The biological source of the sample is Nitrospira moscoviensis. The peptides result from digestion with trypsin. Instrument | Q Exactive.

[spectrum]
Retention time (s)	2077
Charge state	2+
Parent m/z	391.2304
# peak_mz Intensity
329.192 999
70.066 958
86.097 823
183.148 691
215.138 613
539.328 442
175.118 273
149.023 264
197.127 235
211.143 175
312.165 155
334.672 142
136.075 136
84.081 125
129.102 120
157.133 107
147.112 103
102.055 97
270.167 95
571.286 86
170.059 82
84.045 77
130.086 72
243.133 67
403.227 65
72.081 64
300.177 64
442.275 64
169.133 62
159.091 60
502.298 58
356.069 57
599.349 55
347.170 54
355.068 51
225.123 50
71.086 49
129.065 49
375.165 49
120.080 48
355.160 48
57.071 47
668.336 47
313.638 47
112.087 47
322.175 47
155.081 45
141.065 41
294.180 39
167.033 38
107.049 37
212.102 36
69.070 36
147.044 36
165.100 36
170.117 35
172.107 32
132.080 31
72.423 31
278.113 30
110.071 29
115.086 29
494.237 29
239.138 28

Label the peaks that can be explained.
70.066 immonium P | 84.045 immonium E-H2O | 86.097 immonium L/I | 102.055 a1 | 112.087 immonium R-NH3 | 155.081 internal-PG | 175.118 y1 | 183.148 internal-LP-CO | 211.143 internal-LP | 215.138 a2 | 225.123 b2-H2O | 243.133 b2 | 270.167 y5^2 | 312.165 y3-NH3 | 322.175 b3-H2O | 329.192 y3 | 442.275 y4 | 539.328 y5

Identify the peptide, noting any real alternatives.
ELPIPGR
P(correct): 90%

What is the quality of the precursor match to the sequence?
With a calculated m/z of 391.2320, the error comes to -4.0 ppm.